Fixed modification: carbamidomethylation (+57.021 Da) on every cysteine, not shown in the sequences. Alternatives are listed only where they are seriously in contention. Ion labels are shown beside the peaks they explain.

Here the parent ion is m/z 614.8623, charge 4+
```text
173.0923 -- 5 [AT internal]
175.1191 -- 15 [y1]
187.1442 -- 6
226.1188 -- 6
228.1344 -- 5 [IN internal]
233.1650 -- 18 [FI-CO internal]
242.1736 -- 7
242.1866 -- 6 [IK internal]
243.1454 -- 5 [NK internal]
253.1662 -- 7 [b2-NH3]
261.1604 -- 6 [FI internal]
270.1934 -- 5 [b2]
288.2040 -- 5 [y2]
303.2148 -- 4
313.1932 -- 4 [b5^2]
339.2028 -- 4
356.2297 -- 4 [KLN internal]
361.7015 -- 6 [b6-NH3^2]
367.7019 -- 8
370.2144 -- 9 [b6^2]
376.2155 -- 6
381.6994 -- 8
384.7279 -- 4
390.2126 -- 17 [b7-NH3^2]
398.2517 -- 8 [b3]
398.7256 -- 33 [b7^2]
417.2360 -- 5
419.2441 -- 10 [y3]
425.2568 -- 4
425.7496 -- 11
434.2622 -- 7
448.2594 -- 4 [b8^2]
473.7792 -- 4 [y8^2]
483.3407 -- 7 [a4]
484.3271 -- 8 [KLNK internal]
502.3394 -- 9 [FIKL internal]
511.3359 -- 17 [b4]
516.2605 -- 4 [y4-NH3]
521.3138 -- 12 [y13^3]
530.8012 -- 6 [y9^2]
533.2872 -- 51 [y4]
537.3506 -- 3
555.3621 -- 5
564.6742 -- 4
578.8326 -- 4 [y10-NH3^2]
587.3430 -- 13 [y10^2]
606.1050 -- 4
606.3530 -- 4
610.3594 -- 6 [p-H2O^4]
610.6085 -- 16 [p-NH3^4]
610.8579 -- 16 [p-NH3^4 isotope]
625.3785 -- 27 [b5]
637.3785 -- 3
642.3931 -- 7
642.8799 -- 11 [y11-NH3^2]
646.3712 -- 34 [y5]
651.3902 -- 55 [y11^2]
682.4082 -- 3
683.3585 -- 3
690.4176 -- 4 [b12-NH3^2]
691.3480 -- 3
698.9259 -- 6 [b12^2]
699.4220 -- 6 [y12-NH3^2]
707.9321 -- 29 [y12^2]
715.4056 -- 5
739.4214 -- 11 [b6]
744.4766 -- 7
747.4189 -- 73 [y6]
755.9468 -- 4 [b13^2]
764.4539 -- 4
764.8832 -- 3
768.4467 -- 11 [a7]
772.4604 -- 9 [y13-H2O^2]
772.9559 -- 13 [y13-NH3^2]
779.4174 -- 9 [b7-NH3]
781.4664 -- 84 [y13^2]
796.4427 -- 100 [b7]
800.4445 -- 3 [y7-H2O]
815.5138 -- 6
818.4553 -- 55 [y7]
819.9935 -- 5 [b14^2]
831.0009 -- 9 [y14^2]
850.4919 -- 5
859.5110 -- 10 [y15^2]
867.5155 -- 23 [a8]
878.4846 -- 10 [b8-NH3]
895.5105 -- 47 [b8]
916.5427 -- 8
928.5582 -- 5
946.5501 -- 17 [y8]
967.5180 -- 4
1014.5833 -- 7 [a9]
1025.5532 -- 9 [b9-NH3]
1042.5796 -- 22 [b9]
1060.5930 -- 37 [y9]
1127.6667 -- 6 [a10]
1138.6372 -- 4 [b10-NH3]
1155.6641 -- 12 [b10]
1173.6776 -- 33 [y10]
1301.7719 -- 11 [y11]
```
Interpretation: LRQINNGVFIKLNKATINMLR
Reliability: 99%
Molecular formula: C109H190N34O28S
Calculated monoisotopic mass: 2455.4210 Da
Error: -0.3 ppm
Explained intensity: 87%
From protein: Large ribosomal subunit protein uL30 (RpL7, P32100)
Position in protein: 117-137
Observed mass: 2455.420 Da
Order not fixed by the main ion series: L1-R2

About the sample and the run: The biological source of the sample is Drosophila melanogaster. Conditions of this sample: material: ovary; genotype: transgenic Zucchini-TurboID; treatment: bait: Zucchini-TurboID; extract: streptavidin-enriched biotinylated peptides. Protease: trypsin. Mass spectrometer: Orbitrap Eclipse. Fragmentation method: HCD.